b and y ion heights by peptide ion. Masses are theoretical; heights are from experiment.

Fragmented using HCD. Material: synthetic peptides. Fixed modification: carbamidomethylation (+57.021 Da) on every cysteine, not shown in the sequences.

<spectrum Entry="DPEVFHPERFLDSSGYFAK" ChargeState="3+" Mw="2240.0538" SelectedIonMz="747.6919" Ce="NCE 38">
<mzs>147.11 183.11 213.09 218.15 342.13 365.22 441.20 528.28 554.26 585.30 588.27 672.34 684.34 710.35 725.33 741.85 758.88 759.37 827.40 857.40 874.39 900.94 950.47 1014.99 1134.55 1290.65 1516.74 1713.79</mzs>
<intensities>515 53 344 436 999 226 206 47 44 35 68 34 52 32 58 31 324 383 142 52 71 60 65 42 34 38 143 34</intensities>
<ion>"y1" "y3^2" "b2" "y2" "b3" "y3" "b4" "y4" "b9^2" "y5" "b5" "y6" "b11^2" "y12^2" "b6" "b12^2" "y13^2" "y7" "y14^2" "b15^2" "y8" "y15^2" "y16^2" "y17^2" "y10" "y11" "y13" "b15"</ion>
</spectrum>

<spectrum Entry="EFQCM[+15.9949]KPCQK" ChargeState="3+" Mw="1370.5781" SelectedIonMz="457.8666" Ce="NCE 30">
<mzs>147.11 266.63 275.17 330.68 404.20 435.20 484.21 532.25 548.24 621.78 660.35 807.39 967.42</mzs>
<intensities>145 42 83 114 252 106 805 999 158 57 202 51 30</intensities>
<ion>"y1" "y4^2" "y2" "y5^2" "y6^2" "y3" "y7^2" "y4" "y8^2" "y9^2" "y5" "y6" "y7"</ion>
</spectrum>

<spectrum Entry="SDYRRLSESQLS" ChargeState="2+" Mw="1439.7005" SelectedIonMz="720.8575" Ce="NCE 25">
<mzs>219.13 504.25 522.23 547.76 611.79 619.83 668.34 677.34 919.48</mzs>
<intensities>7 36 3 9 24 999 66 26 4</intensities>
<ion>"y2" "b8^2" "b4" "b9^2" "b10^2" "y10^2" "b11^2" "y11^2" "y8"</ion>
</spectrum>

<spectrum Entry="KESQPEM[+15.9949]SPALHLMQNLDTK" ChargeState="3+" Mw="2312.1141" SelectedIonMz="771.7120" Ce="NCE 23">
<mzs>147.11 248.16 258.14 473.24 550.28 676.32 699.33 732.86 849.41 919.43 920.95 962.50 1033.49</mzs>
<intensities>174 999 77 155 158 190 131 323 421 291 585 300 559</intensities>
<ion>"y1" "y2" "b2" "b4" "y9^2" "b12^2" "b6" "b13^2" "y7" "b16^2" "y16^2" "y8" "b18^2"</ion>
</spectrum>

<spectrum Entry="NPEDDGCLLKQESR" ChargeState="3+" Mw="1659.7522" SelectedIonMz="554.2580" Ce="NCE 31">
<mzs>175.12 212.10 262.15 324.18 341.15 380.72 391.19 437.26 519.25 545.79 603.30 647.35 660.81 725.34 760.43 773.86 873.52 1090.57</mzs>
<intensities>390 119 161 197 90 100 151 70 512 999 415 405 759 602 197 238 44 47</intensities>
<ion>"y1" "b2" "y2" "y5^2" "b3" "y6^2" "y3" "y7^2" "y4" "y9^2" "y10^2" "y5" "y11^2" "y12^2" "y6" "y13^2" "y7" "y9"</ion>
</spectrum>

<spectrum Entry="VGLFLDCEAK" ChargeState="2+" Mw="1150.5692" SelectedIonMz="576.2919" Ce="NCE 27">
<mzs>147.11 157.10 218.15 270.18 368.17 417.25 441.70 498.25 507.22 526.76 530.33 622.25 645.36 735.33 882.40 995.49 1052.51</mzs>
<intensities>317 229 80 545 17 142 158 247 170 30 50 504 19 924 999 141 437</intensities>
<ion>"y1" "b2" "y2" "b3" "y6^2" "b4" "y7^2" "y8^2" "y4" "y9^2" "b5" "y5" "b6" "y6" "y7" "y8" "y9"</ion>
</spectrum>

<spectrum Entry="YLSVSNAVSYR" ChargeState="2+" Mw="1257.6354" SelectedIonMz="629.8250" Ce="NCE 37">
<mzs>175.12 277.15 338.18 364.19 425.21 524.28 595.32 709.36 796.39 895.46 982.50 1095.58</mzs>
<intensities>164 250 40 84 142 110 108 141 597 199 999 80</intensities>
<ion>"y1" "b2" "y2" "b3" "y3" "y4" "y5" "y6" "y7" "y8" "y9" "y10"</ion>
</spectrum>

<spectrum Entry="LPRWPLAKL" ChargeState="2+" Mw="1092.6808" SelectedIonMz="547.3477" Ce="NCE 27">
<mzs>132.10 260.20 331.23 417.75 481.80 490.81 650.38 763.46 834.50 962.59 980.60</mzs>
<intensities>41 288 104 58 255 422 50 388 999 45 60</intensities>
<ion>"y1" "y2" "y3" "b7^2" "b8^2" "y8^2" "b5" "b6" "b7" "b8" "y8"</ion>
</spectrum>

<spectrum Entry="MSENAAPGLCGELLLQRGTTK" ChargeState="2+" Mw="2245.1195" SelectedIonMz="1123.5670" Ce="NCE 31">
<mzs>147.11 219.08 248.16 348.12 349.21 406.23 462.17 533.20 562.33 604.24 688.37 690.39 701.29 744.91 773.42 803.47 821.95 857.47 871.40 892.99 916.56 950.01 1014.53 1029.64 1058.05 1158.68 1215.71 1217.49 1375.74 1488.82 1545.84 1642.89 1713.93 1784.97 1840.90 1899.01</mzs>
<intensities>10 49 34 36 14 41 74 225 77 144 45 101 8 36 34 149 909 202 21 36 100 37 21 108 20 24 138 6 191 36 81 999 108 23 7 8</intensities>
<ion>"y1" "b2" "y2" "b3" "y3" "y4" "b4" "b5" "y5" "b6" "y12^2" "y6" "b7" "y13^2" "y14^2" "y7" "y15^2" "y16^2" "b9" "y17^2" "y8" "y18^2" "y19^2" "y9" "y20^2" "y10" "y11" "b12" "y12" "y13" "y14" "y15" "y16" "y17" "b17" "y18"</ion>
</spectrum>

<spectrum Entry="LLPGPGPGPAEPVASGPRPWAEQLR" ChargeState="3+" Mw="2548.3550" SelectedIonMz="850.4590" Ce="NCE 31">
<mzs>175.12 227.18 288.20 416.26 450.24 535.32 605.33 648.84 684.36 782.42 846.94 882.46 899.47 930.99 959.50 1008.03 1036.54 1085.06 1113.57 1162.10</mzs>
<intensities>85 118 14 63 15 23 17 17 22 563 123 77 61 660 322 999 406 215 252 337</intensities>
<ion>"y1" "b2" "y2" "y3" "y7^2" "b6" "y10^2" "y11^2" "y12^2" "y14^2" "y15^2" "y16^2" "y7" "y17^2" "y18^2" "y19^2" "y20^2" "y21^2" "y22^2" "y23^2"</ion>
</spectrum>

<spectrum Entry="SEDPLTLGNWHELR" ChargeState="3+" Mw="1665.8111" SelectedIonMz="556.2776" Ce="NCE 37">
<mzs>175.12 217.08 277.66 288.20 332.11 370.70 417.25 427.72 429.16 456.23 512.77 542.25 554.30 563.29 619.84 668.36 740.38 854.43 911.45 1024.53 1125.58 1238.66</mzs>
<intensities>206 754 60 366 251 56 257 47 21 277 240 9 489 302 99 99 225 199 999 457 589 146</intensities>
<ion>"y1" "b2" "y4^2" "y2" "b3" "y5^2" "y3" "y6^2" "b4" "y7^2" "y8^2" "b5" "y4" "y9^2" "y10^2" "y11^2" "y5" "y6" "y7" "y8" "y9" "y10"</ion>
</spectrum>